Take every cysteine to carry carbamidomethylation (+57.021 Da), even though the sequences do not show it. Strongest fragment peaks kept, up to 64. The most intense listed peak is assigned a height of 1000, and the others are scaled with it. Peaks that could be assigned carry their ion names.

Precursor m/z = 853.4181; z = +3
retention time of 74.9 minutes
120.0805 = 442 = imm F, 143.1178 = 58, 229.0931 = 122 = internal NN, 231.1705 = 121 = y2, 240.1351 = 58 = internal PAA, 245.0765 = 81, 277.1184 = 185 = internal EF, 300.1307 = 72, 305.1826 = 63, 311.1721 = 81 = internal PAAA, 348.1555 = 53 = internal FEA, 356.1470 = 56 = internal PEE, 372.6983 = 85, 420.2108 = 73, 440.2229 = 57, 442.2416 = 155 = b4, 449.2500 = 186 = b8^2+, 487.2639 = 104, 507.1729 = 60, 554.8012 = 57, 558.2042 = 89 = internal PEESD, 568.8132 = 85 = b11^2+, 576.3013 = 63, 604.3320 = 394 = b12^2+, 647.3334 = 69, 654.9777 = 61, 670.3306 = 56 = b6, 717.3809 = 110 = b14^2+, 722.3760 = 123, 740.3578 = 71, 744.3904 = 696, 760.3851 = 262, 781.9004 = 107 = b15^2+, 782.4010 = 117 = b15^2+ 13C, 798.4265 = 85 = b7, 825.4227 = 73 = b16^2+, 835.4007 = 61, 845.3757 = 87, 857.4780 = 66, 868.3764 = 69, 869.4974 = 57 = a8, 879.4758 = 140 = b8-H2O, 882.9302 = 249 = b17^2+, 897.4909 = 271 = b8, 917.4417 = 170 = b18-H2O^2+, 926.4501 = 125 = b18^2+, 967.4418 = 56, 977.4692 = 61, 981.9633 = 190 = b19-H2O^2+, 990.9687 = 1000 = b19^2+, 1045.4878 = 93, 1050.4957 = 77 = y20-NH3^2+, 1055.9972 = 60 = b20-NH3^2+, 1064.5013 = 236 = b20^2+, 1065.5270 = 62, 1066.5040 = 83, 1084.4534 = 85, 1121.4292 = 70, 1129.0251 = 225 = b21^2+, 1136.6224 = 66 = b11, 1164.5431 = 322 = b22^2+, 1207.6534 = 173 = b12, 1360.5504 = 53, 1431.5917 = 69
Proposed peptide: LRGN[Deamidated]NNKVPAAAPEESDSEFEAVI (prob. 80%); alternatively LRGNNN[Deamidated]KVPAAAPEESDSEFEAVI (prob. 5%); alternatively LRGNN[Deamidated]NKVPAAAPEESDSEFEAVI (prob. 5%)
Protein match: Uncharacterized protein (KIW84_040770, A0A9D5AKI6)
Protein's organism: Pisum sativum
Neutral mass: 2557.232 Da

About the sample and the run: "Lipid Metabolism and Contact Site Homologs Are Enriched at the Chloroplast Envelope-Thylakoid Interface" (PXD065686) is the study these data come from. Organism of origin: Lathyrus oleraceus. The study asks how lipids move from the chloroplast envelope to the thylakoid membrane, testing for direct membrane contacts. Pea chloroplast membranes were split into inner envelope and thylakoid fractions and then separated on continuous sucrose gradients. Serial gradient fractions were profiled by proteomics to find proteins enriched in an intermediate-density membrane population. Recorded for this sample: material: chloroplast membrane fraction; extract: sucrose gradient membrane fraction, in-gel tryptic digest. The peptides result from digestion with trypsin. Which instrument? Orbitrap Eclipse.